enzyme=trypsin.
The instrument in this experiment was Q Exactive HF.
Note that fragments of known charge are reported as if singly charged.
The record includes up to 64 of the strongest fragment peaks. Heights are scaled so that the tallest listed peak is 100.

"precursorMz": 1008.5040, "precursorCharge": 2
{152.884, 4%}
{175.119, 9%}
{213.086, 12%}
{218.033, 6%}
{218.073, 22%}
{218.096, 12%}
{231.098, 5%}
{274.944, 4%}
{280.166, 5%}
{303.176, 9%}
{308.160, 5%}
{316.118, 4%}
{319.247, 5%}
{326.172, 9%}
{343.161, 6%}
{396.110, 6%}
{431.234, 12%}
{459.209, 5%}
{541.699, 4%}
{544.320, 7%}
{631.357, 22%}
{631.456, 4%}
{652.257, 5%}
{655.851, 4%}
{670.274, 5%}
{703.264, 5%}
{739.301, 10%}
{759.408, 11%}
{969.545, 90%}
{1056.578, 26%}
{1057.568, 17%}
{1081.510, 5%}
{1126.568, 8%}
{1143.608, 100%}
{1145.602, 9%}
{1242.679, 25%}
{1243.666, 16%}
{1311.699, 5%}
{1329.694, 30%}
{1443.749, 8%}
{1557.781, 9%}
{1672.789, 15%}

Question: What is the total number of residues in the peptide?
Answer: 18 residues in total.

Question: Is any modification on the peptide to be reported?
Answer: No modification to report.

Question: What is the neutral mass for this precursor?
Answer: Result 2014.993 Da; calc: (m/z − 1.00728) × 2.

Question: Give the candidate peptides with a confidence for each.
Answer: {"ETIDNNSVSSPLQSLQQR": "very high, 99%"}

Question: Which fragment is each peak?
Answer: 175.119 -> y1 | 303.176 -> y2 | 431.234 -> y3 | 544.320 -> y4 | 631.357 -> y5 | 759.408 -> y6 | 969.545 -> y8 | 1056.578 -> y9 | 1143.608 -> y10 | 1242.679 -> y11 | 1443.749 -> y13 | 1557.781 -> y14 | 231.098 -> b2 | 459.209 -> b4 | 1311.699 -> y12-H2O | 213.086 -> b2-H2O | 326.172 -> b3-H2O | 670.274 -> b6-NH3 | 343.161 -> internal IDN

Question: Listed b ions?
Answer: b2 and b4.